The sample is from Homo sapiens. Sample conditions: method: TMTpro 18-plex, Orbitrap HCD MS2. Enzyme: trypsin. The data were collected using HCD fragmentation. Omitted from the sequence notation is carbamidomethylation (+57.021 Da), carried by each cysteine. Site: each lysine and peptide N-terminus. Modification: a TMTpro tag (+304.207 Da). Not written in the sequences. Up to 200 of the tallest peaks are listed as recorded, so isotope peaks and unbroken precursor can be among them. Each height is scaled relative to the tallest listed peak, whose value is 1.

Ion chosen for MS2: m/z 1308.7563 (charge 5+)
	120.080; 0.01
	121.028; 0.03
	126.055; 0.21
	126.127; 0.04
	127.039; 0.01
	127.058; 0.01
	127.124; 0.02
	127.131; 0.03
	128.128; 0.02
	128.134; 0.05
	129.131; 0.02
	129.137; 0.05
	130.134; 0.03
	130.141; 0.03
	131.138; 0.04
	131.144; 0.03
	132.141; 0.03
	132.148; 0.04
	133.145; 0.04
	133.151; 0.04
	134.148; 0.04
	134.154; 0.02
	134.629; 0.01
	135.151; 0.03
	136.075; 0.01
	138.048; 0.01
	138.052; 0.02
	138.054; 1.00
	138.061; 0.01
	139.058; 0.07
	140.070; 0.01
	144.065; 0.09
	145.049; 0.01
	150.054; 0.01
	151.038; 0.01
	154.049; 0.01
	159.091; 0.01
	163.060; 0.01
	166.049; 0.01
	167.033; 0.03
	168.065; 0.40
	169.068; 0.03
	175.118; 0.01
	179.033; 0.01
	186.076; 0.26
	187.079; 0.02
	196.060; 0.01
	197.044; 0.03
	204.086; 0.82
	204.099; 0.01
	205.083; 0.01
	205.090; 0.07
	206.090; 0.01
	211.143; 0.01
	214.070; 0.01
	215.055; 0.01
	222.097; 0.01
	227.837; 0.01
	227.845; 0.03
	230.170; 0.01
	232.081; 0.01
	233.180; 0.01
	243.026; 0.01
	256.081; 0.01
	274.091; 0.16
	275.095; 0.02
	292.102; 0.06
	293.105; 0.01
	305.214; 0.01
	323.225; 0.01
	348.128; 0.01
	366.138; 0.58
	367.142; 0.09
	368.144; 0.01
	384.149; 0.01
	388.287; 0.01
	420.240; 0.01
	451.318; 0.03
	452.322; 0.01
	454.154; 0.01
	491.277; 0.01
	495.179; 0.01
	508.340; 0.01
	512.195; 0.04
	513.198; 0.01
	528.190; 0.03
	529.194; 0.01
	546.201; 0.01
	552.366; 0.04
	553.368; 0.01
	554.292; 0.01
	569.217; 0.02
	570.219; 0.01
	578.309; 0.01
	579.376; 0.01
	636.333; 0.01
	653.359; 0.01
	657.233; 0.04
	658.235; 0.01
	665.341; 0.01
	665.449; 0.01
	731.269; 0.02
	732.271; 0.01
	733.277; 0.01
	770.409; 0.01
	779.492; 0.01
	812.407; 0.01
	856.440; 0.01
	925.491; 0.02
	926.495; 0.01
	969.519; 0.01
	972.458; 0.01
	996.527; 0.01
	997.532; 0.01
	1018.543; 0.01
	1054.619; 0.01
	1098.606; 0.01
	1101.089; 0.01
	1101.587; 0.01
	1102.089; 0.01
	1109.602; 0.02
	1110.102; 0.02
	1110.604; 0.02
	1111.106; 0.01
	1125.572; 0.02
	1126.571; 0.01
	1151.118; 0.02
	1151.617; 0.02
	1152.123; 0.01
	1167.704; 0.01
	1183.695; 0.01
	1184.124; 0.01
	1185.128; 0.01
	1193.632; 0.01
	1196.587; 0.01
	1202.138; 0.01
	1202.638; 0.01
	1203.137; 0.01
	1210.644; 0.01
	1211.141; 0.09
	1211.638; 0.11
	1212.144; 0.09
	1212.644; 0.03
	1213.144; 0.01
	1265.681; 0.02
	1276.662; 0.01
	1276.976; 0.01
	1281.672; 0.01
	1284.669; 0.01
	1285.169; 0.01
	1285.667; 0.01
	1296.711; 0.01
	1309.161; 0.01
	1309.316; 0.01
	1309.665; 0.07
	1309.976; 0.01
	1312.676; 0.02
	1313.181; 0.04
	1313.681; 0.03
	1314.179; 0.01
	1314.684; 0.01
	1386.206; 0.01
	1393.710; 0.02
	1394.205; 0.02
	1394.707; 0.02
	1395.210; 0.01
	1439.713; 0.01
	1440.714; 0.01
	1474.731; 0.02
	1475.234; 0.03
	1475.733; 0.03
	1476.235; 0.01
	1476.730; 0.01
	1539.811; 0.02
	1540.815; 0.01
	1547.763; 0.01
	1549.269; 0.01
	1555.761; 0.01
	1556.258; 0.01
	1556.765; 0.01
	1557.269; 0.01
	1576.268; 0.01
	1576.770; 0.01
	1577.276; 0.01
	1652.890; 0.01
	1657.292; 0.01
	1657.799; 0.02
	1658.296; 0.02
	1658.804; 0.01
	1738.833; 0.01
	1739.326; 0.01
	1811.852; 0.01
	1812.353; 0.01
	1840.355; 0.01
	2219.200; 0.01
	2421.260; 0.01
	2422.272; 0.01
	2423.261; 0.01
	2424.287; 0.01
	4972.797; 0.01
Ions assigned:
451.32	y1
552.37	y2
420.24	b1
665.34	b4
812.41	b5
925.49	b6
996.53	b7
1125.57	b8
138.05	oxonium HexNAc fragment
144.07	oxonium HexNAc fragment
168.07	oxonium HexNAc-2H2O
186.08	oxonium HexNAc-H2O
204.09	oxonium HexNAc
274.09	oxonium NeuAc-H2O
292.10	oxonium NeuAc
366.14	oxonium HexHexNAc
512.20	oxonium HexHexNAcFuc
528.19	oxonium Hex2HexNAc
657.23	oxonium HexHexNAcNeuAc
856.44	Y1+Fuc+++
1109.60	Y0++
1211.14	Y1++
1312.68	Y2++
1393.71	Y3++
1474.73	Y4++
305.21	cleaved tag
126.13	tag reporter
127.12	tag reporter
127.13	tag reporter
128.13	tag reporter
128.13	tag reporter
129.13	tag reporter
129.14	tag reporter
130.13	tag reporter
130.14	tag reporter
131.14	tag reporter
131.14	tag reporter
132.14	tag reporter
132.15	tag reporter
133.15	tag reporter
133.15	tag reporter
134.15	tag reporter
134.15	tag reporter
135.15	tag reporter
139.06	oxonium HexNAc fragment isotope
169.07	oxonium HexNAc-2H2O isotope
187.08	oxonium HexNAc-H2O isotope
205.09	oxonium HexNAc isotope
206.09	oxonium HexNAc 2nd isotope
275.10	oxonium NeuAc-H2O isotope
293.11	oxonium NeuAc isotope
367.14	oxonium HexHexNAc isotope
368.14	oxonium HexHexNAc 2nd isotope
452.32	y1 isotope
513.20	oxonium HexHexNAcFuc isotope
529.19	oxonium Hex2HexNAc isotope
553.37	y2 isotope
658.24	oxonium HexHexNAcNeuAc isotope
926.50	b6 isotope
997.53	b7 isotope
1110.10	Y0++ isotope
1110.60	Y0++ 2nd isotope
1111.11	Y0++ 3rd isotope
1126.57	b8 isotope
1211.64	Y1++ isotope
1212.14	Y1++ 2nd isotope
1212.64	Y1++ 3rd isotope
1313.18	Y2++ isotope
1313.68	Y2++ 2nd isotope
1314.18	Y2++ 3rd isotope
1394.21	Y3++ isotope
1394.71	Y3++ 2nd isotope
1395.21	Y3++ 3rd isotope
1475.23	Y4++ isotope
1475.73	Y4++ 2nd isotope
1476.24	Y4++ 3rd isotope
Top candidate: DASSFLAEWQNITK plus an N-glycan near 4321 Da; its composition is open, taking the precursor as the M+1 isotope peak
Estimated probability: 90%
Close rivals: none
Measured neutral mass: 6538.745 Da